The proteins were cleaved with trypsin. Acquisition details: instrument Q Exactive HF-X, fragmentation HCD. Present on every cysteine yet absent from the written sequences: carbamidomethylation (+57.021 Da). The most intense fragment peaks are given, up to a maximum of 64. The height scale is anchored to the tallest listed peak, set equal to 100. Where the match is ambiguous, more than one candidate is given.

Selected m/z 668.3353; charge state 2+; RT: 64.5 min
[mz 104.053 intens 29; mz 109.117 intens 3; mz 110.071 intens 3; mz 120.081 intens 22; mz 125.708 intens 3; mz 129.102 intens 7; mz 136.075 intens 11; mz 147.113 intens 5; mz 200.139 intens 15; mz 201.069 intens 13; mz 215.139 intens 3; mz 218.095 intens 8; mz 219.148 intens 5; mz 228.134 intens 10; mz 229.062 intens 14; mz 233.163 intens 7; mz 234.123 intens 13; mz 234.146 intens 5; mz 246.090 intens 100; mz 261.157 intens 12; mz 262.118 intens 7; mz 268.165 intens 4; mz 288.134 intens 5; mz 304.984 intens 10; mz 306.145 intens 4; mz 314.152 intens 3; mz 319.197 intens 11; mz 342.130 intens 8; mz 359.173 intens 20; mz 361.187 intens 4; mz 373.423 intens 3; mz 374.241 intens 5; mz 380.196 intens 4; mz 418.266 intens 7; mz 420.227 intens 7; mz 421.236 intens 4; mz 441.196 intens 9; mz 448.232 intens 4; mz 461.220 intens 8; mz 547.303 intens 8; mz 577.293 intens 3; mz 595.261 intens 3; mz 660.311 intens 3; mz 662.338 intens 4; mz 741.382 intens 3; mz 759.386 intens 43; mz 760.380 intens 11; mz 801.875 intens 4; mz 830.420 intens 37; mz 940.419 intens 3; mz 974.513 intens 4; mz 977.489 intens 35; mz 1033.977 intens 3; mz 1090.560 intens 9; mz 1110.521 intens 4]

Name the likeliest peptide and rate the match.
MNIFAPDEVTAK [0.99]

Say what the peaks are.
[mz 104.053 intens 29 immonium M; mz 109.117 intens 3 ?; mz 110.071 intens 3 ?; mz 120.081 intens 22 immonium F; mz 125.708 intens 3 ?; mz 129.102 intens 7 y1-H2O; mz 136.075 intens 11 ?; mz 147.113 intens 5 y1; mz 200.139 intens 15 y2-H2O; mz 201.069 intens 13 ?; mz 215.139 intens 3 ?; mz 218.095 intens 8 a2; mz 219.148 intens 5 ?; mz 228.134 intens 10 int NI; mz 229.062 intens 14 b2-NH3; mz 233.163 intens 7 int IF-CO; mz 234.123 intens 13 ?; mz 234.146 intens 5 ?; mz 246.090 intens 100 b2; mz 261.157 intens 12 int IF; mz 262.118 intens 7 ?; mz 268.165 intens 4 ?; mz 288.134 intens 5 ?; mz 304.984 intens 10 ?; mz 306.145 intens 4 ?; mz 314.152 intens 3 ?; mz 319.197 intens 11 y3; mz 342.130 intens 8 int PDE; mz 359.173 intens 20 b3; mz 361.187 intens 4 ?; mz 373.423 intens 3 ?; mz 374.241 intens 5 ?; mz 380.196 intens 4 y7 2+; mz 418.266 intens 7 y4; mz 420.227 intens 7 ?; mz 421.236 intens 4 ?; mz 441.196 intens 9 int PDEV; mz 448.232 intens 4 ?; mz 461.220 intens 8 ?; mz 547.303 intens 8 y5; mz 577.293 intens 3 ?; mz 595.261 intens 3 ?; mz 660.311 intens 3 ?; mz 662.338 intens 4 y6; mz 741.382 intens 3 y7-H2O; mz 759.386 intens 43 y7; mz 760.380 intens 11 ?; mz 801.875 intens 4 ?; mz 830.420 intens 37 y8; mz 940.419 intens 3 ?; mz 974.513 intens 4 ?; mz 977.489 intens 35 y9; mz 1033.977 intens 3 ?; mz 1090.560 intens 9 y10; mz 1110.521 intens 4 ?]